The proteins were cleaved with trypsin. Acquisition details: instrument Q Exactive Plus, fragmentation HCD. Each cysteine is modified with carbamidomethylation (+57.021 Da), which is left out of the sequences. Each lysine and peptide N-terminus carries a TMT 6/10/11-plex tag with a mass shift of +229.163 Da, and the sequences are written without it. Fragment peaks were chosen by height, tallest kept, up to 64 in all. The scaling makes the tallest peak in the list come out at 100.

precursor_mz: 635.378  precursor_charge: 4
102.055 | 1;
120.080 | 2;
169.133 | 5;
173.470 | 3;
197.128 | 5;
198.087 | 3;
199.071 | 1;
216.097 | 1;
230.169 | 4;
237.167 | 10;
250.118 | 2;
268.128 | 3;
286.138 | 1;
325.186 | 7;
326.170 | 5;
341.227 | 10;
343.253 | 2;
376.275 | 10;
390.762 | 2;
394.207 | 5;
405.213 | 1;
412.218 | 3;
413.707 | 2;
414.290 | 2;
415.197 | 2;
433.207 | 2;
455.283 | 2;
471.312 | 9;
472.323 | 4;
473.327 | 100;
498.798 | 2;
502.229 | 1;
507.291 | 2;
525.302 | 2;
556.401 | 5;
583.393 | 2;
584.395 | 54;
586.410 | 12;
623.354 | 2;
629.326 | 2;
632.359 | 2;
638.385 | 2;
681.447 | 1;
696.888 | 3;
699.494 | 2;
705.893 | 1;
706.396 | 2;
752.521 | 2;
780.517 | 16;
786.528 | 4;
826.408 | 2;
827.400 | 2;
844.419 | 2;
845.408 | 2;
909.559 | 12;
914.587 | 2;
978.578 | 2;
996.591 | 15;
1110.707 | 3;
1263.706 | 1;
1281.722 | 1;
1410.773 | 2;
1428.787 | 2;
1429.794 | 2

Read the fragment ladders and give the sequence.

Neutral mass 2537.483 Da (precursor m/z 635.378, 4+).

y ions: C-terminus first, starting mass water plus a proton (19.018):
y1 376.275: +357.257 = K(+229.16)
y2 473.327: +97.052 = P
y3 586.410: +113.083 = L/I
y4 699.494: +113.084 = L/I
y5 786.528: +87.034 = S
y6 914.587: +128.059 = Q
y8 1110.707: +196.120 = a gap that could be P + V
Subtracting the last y ion from MH+: 1427.78 = unidentified residues

b ladder, starting at 1.007 for a proton, read from the N-terminus:
b1 343.253: +342.246 = L/I with the terminal +229.16
b2 414.290: +71.037 = A
b3 471.312: +57.022 = G
b4 584.395: +113.083 = L/I
b5 681.447: +97.052 = P
b6 780.517: +99.070 = V
b7 909.559: +129.042 = E
b8 996.591: +87.032 = S
b(n) 1281.722: +285.131 = a gap that could be E + R, or V + W
b(n) 1428.787: +147.065 = F

Partial sequence: LAGLPVES(285.131 Da)F(196.120 Da)QSLLPK. L = Leu or Ile.

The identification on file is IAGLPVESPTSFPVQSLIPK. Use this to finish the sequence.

285.131 Da is PTS, whose residues add up to 285.132.
196.120 Da is PV, whose residues add up to 196.121.
Its calculated mass is 2537.487 Da, and the precursor gives 2537.483.

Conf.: confident
Peak labels: 102.06 [Imm-E] | 120.08 [Imm-F] | 169.13 [internal-PV-CO] | 197.13 [internal-PV] | 198.09 [internal-QS-H2O] | 216.10 [internal-QS] | 230.17 [tag ion] | 237.17 [y2++] | 268.13 [internal-SPT-H2O] | 286.14 [internal-SPT] | 325.19 [internal-PVQ] | 326.17 [internal-PVE] | 343.25 [b1] | 376.28 [y1] | 412.22 [internal-PVQS] | 414.29 [b2] | 433.21 [internal-PTSF] | 471.31 [b3] | 473.33 [y2] | 525.30 [internal-PVQSL] | 556.40 [a4] | 584.40 [b4] | 586.41 [y3] | 629.33 [internal-PTSFPV] | 638.39 [internal-PVQSLI] | 681.45 [b5] | 699.49 [y4] | 752.52 [a6] | 780.52 [b6] | 786.53 [y5] | 909.56 [b7] | 914.59 [y6] | 978.58 [b8-H2O] | 996.59 [b8] | 1110.71 [y8] | 1263.71 [b11-H2O] | 1281.72 [b11] | 1410.77 [b12-H2O] | 1428.79 [b12] | 1429.79 [b12 M+1]